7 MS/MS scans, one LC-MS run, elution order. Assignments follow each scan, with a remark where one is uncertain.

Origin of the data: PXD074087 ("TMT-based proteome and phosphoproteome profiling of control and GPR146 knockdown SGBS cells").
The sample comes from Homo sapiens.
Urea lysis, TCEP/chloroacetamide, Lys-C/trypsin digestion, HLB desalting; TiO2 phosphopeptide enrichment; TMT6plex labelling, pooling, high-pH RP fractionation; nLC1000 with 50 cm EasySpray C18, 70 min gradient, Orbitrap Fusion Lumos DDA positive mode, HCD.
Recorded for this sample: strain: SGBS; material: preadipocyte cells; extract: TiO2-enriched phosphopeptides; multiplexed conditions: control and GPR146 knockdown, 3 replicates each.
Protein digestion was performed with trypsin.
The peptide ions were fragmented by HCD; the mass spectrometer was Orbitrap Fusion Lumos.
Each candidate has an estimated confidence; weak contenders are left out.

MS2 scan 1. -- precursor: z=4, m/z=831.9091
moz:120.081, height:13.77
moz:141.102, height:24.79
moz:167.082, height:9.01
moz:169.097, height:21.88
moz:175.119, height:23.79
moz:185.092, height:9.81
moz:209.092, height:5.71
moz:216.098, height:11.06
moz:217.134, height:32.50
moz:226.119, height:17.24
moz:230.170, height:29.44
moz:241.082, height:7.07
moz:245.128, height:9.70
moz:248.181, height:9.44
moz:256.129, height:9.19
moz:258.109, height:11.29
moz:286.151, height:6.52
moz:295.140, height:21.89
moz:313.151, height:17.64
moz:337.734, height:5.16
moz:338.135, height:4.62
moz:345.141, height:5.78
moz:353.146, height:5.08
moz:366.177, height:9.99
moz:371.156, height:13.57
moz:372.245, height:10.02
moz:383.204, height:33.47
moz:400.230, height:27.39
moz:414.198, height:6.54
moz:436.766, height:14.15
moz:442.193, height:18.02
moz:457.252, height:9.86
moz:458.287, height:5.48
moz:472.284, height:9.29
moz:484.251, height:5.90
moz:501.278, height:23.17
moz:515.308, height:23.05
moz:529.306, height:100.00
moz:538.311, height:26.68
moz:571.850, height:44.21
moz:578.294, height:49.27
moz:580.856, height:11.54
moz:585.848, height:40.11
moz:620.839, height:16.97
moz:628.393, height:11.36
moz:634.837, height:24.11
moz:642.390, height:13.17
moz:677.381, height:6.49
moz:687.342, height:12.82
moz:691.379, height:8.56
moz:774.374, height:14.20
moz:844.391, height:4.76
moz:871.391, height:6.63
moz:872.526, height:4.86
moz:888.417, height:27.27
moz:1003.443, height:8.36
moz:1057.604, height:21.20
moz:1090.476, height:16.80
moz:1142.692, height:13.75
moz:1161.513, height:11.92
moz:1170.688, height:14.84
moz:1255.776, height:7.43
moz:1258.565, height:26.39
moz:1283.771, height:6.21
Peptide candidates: {"[TMT6plex]-SK[TMT6plex]S[Phospho]EANLIPSQEPFPASDNSGETPQR": 0.70, "[TMT6plex]-S[Phospho]K[TMT6plex]SEANLIPSQEPFPASDNSGETPQR": 0.25}
Too few site-determining ions to place the modification firmly.
Observed mass: 3323.607 Da
Peak annotations under the best match:
mz,ion
120.081,imm F
141.102,internal PA-28
167.082,internal PS-18
169.097,internal PA
175.119,y_1
185.092,internal PS
216.098,internal SQ
217.134,internal PF-28
226.119,internal PQ
230.170,whole tag
245.128,internal PF
256.129,internal PAS
258.109,internal QE
286.151,y_2-17
295.140,internal PSQ-18
313.151,internal PSQ
337.734,b_2^2
345.141,internal SQE
371.156,internal PASD
372.245,b_3-98^2
383.204,y_3-17
400.230,y_3
436.766,b_4-98^2
442.193,internal PSQE
472.284,b_5-98^2
484.251,y_4-17
501.278,y_4
529.306,b_6-98^2
578.294,b_6^2
585.848,b_7-98^2
634.837,b_7^2
642.390,b_8-98^2
687.342,y_6
691.379,b_8^2
774.374,y_7
871.391,y_8-17
872.526,b_4-98
888.417,y_8
1003.443,y_9
1057.604,b_6-98
1090.476,y_10
1161.513,y_11
1170.688,b_7-98
1258.565,y_12
1283.771,b_8-98

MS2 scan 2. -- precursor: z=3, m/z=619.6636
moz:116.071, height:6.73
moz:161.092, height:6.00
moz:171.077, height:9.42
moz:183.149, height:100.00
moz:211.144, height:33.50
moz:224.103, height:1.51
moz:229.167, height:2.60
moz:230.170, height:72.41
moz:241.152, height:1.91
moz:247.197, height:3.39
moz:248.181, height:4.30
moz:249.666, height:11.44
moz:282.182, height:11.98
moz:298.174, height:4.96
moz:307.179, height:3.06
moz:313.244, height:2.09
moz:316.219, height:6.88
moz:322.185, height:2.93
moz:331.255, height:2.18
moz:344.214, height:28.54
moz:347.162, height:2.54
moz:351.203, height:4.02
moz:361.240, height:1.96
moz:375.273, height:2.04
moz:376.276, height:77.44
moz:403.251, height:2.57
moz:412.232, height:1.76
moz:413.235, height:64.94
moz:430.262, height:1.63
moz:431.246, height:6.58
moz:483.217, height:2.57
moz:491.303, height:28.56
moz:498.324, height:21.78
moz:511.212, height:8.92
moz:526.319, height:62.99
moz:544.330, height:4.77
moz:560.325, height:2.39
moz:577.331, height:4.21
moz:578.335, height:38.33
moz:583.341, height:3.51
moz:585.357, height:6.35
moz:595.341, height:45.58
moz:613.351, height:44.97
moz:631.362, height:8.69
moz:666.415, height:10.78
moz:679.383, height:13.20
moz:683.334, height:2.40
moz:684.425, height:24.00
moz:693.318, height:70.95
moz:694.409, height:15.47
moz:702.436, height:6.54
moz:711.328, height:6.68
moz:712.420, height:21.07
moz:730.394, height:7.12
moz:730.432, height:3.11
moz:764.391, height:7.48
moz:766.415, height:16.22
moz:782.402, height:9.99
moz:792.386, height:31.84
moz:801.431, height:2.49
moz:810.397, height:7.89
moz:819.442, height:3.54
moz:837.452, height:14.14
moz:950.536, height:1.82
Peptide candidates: {"[TMT6plex]-NS[Phospho]ISVPIASTSDK[TMT6plex]": 0.95}
Observed mass: 1855.969 Da; Order not fixed by the main ion series: I3-S4
Peak annotations:
mz,ion
183.149,internal PI-28
211.144,internal PI
230.170,whole tag
282.182,internal PIA
316.219,a_1
344.214,b_1
376.276,y_1
413.235,b_2-98
483.217,a_2
491.303,y_2
511.212,b_2
526.319,b_3-98
560.325,y_3-18
578.335,y_3
613.351,b_4-98
679.383,y_4
683.334,a_4
693.318,b_4-18
711.328,b_4
712.420,b_5-98
766.415,y_5
782.402,a_5
792.386,b_5-18
810.397,b_5
819.442,y_6-18
837.452,y_6
950.536,y_7

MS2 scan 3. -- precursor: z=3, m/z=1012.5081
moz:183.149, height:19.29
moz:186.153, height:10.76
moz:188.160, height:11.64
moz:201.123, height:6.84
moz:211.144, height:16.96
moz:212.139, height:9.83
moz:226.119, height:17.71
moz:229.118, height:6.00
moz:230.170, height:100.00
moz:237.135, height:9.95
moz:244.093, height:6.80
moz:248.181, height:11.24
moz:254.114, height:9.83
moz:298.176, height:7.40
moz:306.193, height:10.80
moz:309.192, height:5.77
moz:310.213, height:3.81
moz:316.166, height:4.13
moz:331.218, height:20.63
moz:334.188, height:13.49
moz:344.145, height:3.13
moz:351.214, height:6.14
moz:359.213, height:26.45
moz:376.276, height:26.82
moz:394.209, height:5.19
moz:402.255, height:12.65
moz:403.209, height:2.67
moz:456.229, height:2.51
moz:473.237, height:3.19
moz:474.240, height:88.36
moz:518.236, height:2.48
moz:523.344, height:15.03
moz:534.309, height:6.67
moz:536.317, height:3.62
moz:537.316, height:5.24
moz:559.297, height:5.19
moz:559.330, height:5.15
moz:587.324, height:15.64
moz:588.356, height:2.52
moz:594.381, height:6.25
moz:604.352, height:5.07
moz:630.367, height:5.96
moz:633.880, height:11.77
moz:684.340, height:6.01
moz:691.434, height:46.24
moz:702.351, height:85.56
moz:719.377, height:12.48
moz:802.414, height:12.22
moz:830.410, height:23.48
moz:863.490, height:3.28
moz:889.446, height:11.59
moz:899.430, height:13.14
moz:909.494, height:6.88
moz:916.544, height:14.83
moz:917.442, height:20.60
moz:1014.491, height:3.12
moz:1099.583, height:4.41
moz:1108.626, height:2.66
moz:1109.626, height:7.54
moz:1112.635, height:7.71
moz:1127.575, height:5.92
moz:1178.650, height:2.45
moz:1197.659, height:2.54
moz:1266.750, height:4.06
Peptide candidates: {"[TMT6plex]-EDLDQSPLVSSSDS[Phospho]PPRPQPAFK[TMT6plex]": 0.45, "[TMT6plex]-EDLDQSPLVS[Phospho]SSDSPPRPQPAFK[TMT6plex]": 0.20, "[TMT6plex]-EDLDQSPLVSSS[Phospho]DSPPRPQPAFK[TMT6plex]": 0.15, "[TMT6plex]-EDLDQSPLVSS[Phospho]SDSPPRPQPAFK[TMT6plex]": 0.15}
Too few site-determining ions to place the modification firmly.
Observed mass: 3034.502 Da
Peak annotations under the best match:
mz,ion
183.149,internal PL-28
201.123,internal DL-28
211.144,internal PL
226.119,internal PQ
229.118,internal DL
230.170,whole tag
244.093,internal DQ
298.176,internal SPL
310.213,internal PLV
316.166,internal PAF
331.218,a_1
344.145,internal DLD
351.214,internal PPR
359.213,b_1
376.276,y_1
394.209,internal PQPA
456.229,b_2-18
474.240,b_2
523.344,y_2
559.330,a_3
587.324,b_3
594.381,y_3
633.880,y_9^2
684.340,b_4-18
691.434,y_4
702.351,b_4
802.414,a_5
830.410,b_5
889.446,a_6
899.430,b_6-18
916.544,y_6
917.442,b_6
1014.491,b_7
1099.583,a_8
1127.575,b_8
1266.750,y_9

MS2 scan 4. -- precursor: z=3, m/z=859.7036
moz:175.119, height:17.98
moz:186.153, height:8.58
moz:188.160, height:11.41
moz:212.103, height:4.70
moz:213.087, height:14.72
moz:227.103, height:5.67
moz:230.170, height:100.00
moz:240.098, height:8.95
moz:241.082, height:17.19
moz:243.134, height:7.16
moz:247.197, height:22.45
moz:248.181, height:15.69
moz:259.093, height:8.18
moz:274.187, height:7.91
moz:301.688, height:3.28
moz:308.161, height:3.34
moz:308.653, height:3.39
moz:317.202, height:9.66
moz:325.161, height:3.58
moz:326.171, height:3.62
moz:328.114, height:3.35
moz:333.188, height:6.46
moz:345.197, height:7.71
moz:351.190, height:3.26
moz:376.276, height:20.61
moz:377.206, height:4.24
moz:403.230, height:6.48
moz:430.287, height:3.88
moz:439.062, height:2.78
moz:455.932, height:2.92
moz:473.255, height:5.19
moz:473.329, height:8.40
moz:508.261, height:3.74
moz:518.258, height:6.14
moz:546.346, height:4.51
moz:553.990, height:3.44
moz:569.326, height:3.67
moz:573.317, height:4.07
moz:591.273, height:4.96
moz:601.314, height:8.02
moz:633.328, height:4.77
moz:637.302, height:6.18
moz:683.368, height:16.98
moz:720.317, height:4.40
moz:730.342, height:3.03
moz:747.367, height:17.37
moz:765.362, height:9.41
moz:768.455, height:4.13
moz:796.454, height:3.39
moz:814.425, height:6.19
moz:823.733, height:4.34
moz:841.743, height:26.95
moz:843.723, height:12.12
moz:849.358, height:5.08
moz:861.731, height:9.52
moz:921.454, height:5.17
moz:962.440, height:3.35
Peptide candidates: {"[TMT6plex]-SLSNS[Phospho]NPDISGTPTS[Phospho]PDDEVR": 0.20, "[TMT6plex]-SLS[Phospho]NSNPDISGTPTS[Phospho]PDDEVR": 0.15, "[TMT6plex]-SLSNS[Phospho]NPDISGT[Phospho]PTSPDDEVR": 0.10, "[TMT6plex]-SLSNSNPDISGT[Phospho]PTS[Phospho]PDDEVR": 0.10}
Too few site-determining ions to place the modification firmly.
Observed mass: 2576.089 Da
Peak annotations under the best match:
mz,ion
175.119,y_1
230.170,whole tag
274.187,y_2
317.202,b_1
403.230,y_3
430.287,b_2
518.258,y_4
730.342,y_6
814.425,b_6-98
Further peaks fit a co-eluting peptide: [TMT6plex]-M[Oxidation]QQNIQELEEQLEEEESAR (3+, m/z 860.08): y_3 333.188, y_5 591.273, b_3 633.328, y_6 720.317, b_4 747.367, y_7 849.358, y_8 962.440

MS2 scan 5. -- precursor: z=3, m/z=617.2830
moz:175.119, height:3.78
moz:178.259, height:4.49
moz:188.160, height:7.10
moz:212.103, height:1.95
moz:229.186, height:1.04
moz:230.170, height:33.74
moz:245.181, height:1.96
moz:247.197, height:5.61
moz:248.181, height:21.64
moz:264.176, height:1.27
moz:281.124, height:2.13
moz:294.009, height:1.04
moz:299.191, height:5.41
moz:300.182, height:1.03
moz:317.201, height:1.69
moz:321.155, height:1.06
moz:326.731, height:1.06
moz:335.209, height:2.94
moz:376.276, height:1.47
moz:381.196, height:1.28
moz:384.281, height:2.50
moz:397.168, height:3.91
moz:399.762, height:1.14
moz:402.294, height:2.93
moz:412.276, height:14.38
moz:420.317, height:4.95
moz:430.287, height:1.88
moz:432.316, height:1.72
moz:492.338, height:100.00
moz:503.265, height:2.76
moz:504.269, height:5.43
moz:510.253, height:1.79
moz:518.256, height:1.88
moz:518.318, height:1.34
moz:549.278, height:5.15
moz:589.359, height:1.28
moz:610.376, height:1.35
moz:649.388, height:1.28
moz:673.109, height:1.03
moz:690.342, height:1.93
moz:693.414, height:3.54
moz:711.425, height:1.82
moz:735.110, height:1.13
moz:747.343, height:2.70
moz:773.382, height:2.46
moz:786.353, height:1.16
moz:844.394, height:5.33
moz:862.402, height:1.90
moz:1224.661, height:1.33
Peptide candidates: {"[TMT6plex]-S[Phospho]LPTTVPES[Phospho]PNYR": 0.60, "[TMT6plex]-SLPT[Phospho]TVPES[Phospho]PNYR": 0.30, "[TMT6plex]-SLPTT[Phospho]VPES[Phospho]PNYR": 0.10}
Too few site-determining ions to place the modification firmly.
Observed mass: 1848.827 Da
Peak annotations under the best match:
mz,ion
175.119,y_1
230.170,whole tag
321.155,y_2-17
397.168,b_1
412.276,b_2-98
510.253,b_2
549.278,y_4
610.376,b_4-98
690.342,b_4-18
711.425,b_5-98
747.343,y_6-98
844.394,y_7-98

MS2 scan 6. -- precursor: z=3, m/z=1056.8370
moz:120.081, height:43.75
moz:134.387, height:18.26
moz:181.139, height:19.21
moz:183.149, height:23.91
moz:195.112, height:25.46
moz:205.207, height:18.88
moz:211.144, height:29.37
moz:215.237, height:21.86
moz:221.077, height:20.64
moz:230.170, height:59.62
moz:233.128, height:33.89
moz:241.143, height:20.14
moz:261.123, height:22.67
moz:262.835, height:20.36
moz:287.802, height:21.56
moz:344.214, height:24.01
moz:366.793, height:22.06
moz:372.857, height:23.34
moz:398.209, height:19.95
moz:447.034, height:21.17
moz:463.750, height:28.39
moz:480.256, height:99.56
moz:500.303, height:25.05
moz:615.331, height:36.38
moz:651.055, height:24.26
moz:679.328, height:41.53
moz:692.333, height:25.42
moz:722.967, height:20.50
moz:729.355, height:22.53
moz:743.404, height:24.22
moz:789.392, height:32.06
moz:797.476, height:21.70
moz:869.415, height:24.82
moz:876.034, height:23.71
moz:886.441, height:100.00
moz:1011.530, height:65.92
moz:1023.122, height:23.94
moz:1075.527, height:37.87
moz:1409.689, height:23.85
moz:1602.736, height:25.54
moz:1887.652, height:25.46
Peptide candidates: {"[TMT6plex]-NM[Oxidation]TSPIADFPAPPPY[Phospho]SAVTPPPDAFSR": 0.45, "[TMT6plex]-NM[Oxidation]TSPIADFPAPPPYSAVT[Phospho]PPPDAFSR": 0.35, "[TMT6plex]-NM[Oxidation]TSPIADFPAPPPYS[Phospho]AVTPPPDAFSR": 0.10}
Too few site-determining ions to place the modification firmly.
Observed mass: 3167.489 Da
Peak annotations under the best match:
mz,ion
120.081,imm F
230.170,whole tag
344.214,b_1
480.256,y_4
615.331,b_4-64
679.328,b_4
692.333,y_6
789.392,y_7
869.415,y_8-17
886.441,y_8
1011.530,b_8-64
1075.527,b_8

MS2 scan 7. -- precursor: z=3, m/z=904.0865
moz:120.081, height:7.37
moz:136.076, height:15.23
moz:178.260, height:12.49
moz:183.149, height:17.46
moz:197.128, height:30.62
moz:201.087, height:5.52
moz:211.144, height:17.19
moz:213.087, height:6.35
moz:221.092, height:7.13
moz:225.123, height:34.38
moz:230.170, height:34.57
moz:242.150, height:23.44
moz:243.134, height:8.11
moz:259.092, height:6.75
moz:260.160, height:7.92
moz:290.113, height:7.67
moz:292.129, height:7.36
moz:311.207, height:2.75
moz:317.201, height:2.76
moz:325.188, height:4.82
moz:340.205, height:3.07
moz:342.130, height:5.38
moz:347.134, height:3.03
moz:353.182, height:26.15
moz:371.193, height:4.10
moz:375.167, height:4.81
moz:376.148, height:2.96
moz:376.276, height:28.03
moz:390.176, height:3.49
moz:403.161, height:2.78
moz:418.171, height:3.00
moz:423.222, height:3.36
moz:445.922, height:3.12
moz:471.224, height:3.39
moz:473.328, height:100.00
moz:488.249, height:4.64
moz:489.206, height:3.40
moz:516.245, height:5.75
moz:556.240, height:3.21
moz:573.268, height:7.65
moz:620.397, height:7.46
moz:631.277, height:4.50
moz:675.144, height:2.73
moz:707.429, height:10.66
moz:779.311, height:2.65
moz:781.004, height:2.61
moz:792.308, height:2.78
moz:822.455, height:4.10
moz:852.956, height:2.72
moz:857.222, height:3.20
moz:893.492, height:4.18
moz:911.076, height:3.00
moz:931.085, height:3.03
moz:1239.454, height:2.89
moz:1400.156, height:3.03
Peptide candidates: {"[Acetyl]-SLQYGAEET[Phospho]PLAGSYGAADSFPK[TMT6plex]": 0.40, "[Acetyl]-SLQYGAEETPLAGS[Phospho]YGAADSFPK[TMT6plex]": 0.30, "[Acetyl]-SLQYGAEETPLAGSY[Phospho]GAADSFPK[TMT6plex]": 0.15}
Too few site-determining ions to place the modification firmly.
Observed mass: 2709.238 Da
Peak annotations under the best match:
mz,ion
120.081,imm F
136.076,imm Y
183.149,internal PL-28
201.087,internal AE
211.144,internal PL
221.092,internal YG
225.123,b_2-18
230.170,whole tag
242.150,internal LQ
243.134,b_2
259.092,internal EE
292.129,internal QY
353.182,b_3-18
371.193,b_3
376.276,y_1
473.328,y_2
516.245,b_4-18
573.268,b_5-18
620.397,y_3
707.429,y_4
822.455,y_5
893.492,y_6